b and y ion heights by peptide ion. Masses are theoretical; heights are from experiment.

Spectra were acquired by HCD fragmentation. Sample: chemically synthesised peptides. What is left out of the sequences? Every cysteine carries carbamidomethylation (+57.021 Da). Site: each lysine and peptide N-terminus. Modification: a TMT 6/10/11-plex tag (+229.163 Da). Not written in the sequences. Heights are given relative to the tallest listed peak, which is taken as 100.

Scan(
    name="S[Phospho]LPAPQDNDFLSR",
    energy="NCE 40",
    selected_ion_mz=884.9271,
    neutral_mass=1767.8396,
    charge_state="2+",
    mz=[175.119,262.151,375.235,397.169,510.253,522.303,546.259,637.330,678.343,751.373,866.400,994.459,1091.512,1162.549,1259.601,1372.686],
    rel=[43,17,10,47,3,100,5,9,15,49,6,4,19,4,33,5],
    ann=["y1","y2","y3","b1","b2","y4","y9^2+","y5","b4","y6","y7","y8","y9","y10","y11","y12"]
)

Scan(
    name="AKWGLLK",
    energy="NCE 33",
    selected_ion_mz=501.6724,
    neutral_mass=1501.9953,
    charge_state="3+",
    mz=[301.207,329.736,330.236,376.276,422.776,423.276,451.287,489.360,507.829,564.371,601.905,658.465,659.465,845.545],
    rel=[31,69,14,62,54,18,70,76,100,56,53,8,52,35],
    ann=["b1","b2^2+","y4^2+","y1","b3^2+","y5^2+","b4^2+","y2","b5^2+","b6^2+","y6^2+","b2","y4","y5"]
)

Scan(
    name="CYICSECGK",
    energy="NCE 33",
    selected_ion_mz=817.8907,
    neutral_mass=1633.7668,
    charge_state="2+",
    mz=[376.276,390.201,433.297,553.264,593.328,666.348,826.379,913.411,969.433,1042.453,1082.517,1202.484,1245.581],
    rel=[81,100,38,100,55,75,34,23,100,34,62,20,38],
    ann=["y1","b1","y2","b2","y3","b3","b4","b5","y6","b6","y7","b7","y8"]
)

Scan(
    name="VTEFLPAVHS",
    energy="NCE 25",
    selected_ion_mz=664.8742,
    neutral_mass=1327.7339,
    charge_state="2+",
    mz=[243.109,329.239,342.177,413.214,430.286,510.267,559.329,612.353,623.351,706.397,770.420,819.481,916.534,987.571,1000.510,1086.640],
    rel=[100,6,13,2,1,27,5,99,2,13,2,59,2,27,3,74],
    ann=["y2","b1","y3","y4","b2","y5","b3","b9^2+","y6","b4","y7","b5","b6","b7","y9","b8"]
)

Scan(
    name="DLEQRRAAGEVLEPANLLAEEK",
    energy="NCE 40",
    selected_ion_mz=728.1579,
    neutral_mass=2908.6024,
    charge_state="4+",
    mz=[343.200,345.197,376.276,409.565,436.245,452.579,458.281,485.602,505.318,514.296,523.297,549.815,566.311,585.333,587.324,598.662,613.844,622.341,634.361,660.355,678.365,698.050,705.398,715.382,727.899,728.416,784.441,818.482,848.963,897.489,931.566,933.008,990.029,1045.609,1046.571],
    rel=[1,21,87,2,2,34,6,14,70,9,20,1,60,1,19,41,5,19,57,39,46,4,100,3,18,16,15,30,50,6,3,14,44,1,4],
    ann=["b6^3+","b1","y1","b9^3+","b5^2+","b10^3+","b2","b11^3+","y2","b6^2+","b12^3+","b7^2+","b13^3+","b8^2+","b3","b14^3+","b9^2+","b15^3+","y3","b16^3+","b10^2+","b17^3+","y4","b4","b11^2+","y11^2+","b12^2+","y5","b13^2+","b14^2+","y6","b15^2+","b16^2+","y7","b17^2+"]
)

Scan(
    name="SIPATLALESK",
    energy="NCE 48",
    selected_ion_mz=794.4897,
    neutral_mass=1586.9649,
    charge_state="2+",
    mz=[317.202,376.276,430.286,463.308,527.339,592.350,598.376,699.424,705.434,776.472,812.508],
    rel=[100,9,26,14,2,6,5,5,3,4,2],
    ann=["b1","y1","b2","y2","b3","y3","b4","b5","y4","y5","b6"]
)

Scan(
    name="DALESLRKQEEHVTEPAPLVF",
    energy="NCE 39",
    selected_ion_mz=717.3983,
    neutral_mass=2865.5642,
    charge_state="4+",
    mz=[166.086,265.155,345.197,416.234,475.292,500.636,507.793,529.318,543.651,586.665,632.351,658.361,665.374,699.056,737.077,742.071,745.393,750.451,774.422,798.101,814.972,830.452,858.477,879.494,927.004,948.023,997.557,1048.081,1112.602,1161.129],
    rel=[25,21,11,4,4,1,2,4,8,39,100,8,37,21,5,68,1,2,33,24,4,2,1,7,1,10,4,2,4,1],
    ann=["y1","y2","b1","b2","y4","b9^3+","b7^2+","b3","b10^3+","b11^3+","b12^3+","b4","b13^3+","b14^3+","y17^3+","b15^3+","b5","b9^2+","b16^3+","b17^3+","b10^2+","b18^3+","b6","b11^2+","y14^2+","b12^2+","b13^2+","b14^2+","b15^2+","b16^2+"]
)